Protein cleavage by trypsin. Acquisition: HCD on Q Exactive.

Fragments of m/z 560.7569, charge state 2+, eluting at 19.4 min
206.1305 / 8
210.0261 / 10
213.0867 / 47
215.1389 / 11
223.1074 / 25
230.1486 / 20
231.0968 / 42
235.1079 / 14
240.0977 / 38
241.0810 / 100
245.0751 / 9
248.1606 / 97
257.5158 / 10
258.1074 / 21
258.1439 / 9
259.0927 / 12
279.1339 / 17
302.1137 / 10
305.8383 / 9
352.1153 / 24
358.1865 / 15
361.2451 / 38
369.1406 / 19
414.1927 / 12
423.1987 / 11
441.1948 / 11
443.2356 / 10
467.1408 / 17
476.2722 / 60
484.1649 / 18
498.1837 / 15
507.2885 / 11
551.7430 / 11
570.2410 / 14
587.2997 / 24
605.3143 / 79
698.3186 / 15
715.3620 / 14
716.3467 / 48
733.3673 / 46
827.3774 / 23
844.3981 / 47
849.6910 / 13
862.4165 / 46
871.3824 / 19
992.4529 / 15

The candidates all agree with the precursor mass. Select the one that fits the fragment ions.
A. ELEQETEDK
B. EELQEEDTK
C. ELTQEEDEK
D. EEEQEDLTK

D, sequence EEEQEDLTK. b and y ions matched: 0 for A, 3 for B, 0 for C and 7 for D.

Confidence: 99%
Matched peaks:
  248.1606 y(2)
  361.2451 y(3)
  476.2722 y(4)
  605.3143 y(5)
  733.3673 y(6)
  862.4165 y(7)
  259.0927 b(2)
  230.1486 y(2)-H2O
  587.2997 y(5)-H2O
  715.3620 y(6)-H2O
  716.3467 y(6)-NH3
  358.1865 y(6)-H2O^2
  844.3981 y(7)-H2O
  423.1987 y(7)-NH3^2
  241.0810 b(2)-H2O
  498.1837 b(4)-H2O
  231.0968 a(2)
  215.1389 internal LT
  240.0977 internal EQ-H2O
  245.0751 internal ED
  258.1074 internal EQ